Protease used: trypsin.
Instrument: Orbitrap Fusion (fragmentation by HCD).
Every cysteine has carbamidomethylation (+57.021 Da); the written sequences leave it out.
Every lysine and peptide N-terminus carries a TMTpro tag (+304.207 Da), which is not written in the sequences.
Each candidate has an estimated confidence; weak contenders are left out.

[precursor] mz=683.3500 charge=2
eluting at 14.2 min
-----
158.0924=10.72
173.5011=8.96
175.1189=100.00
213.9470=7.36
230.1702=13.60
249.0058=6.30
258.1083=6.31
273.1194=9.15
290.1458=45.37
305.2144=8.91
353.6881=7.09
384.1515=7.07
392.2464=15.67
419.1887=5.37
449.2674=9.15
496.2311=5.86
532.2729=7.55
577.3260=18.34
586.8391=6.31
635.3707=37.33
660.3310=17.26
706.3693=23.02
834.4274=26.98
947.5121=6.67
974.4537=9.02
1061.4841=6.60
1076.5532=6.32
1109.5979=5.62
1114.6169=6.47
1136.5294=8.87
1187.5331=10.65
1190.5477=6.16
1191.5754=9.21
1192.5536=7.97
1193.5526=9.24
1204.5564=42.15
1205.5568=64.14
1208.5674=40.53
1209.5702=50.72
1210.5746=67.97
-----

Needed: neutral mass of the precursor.
With 1.00728 as the proton mass, (m/z − 1.00728) × 2 = 1364.685 Da.

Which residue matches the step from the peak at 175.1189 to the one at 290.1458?
The gap amounts to 115.0269; the matching residue is aspartate (D) at residue mass 115.0269.

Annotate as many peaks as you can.
- y1 +R, 175.12
- y2 +D, 290.15
- y3 +E, 419.19
- y4 +I, 532.27
- y5 +Q, 660.33
- y8 +GQE, 974.45
- b1 +S, 392.25
- b2 +G, 449.27
- b3 +Q, 577.33
- b4 +E, 706.37
- b5 +Q, 834.43
- b6 +I, 947.51
- b7 +E, 1076.55
- b8 +D, 1191.58
- y1-NH3, 158.09
- y2-NH3, 273.12
- QE internal, 258.11
- cleaved tag, 305.21

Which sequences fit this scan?
SGQEQIEDR
Match confidence: 0.99

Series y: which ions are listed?
y1, y2, y3, y4, y5 and y8.

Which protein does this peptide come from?
Huntingtin-interacting protein 1-related protein (Hip1r, Q99PW9), residues 966 to 974.

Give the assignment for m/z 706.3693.
That peak, m/z 706.3693, is b4: the first 4 residues (SGQE), charge 1+.

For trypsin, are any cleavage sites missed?
No site was missed.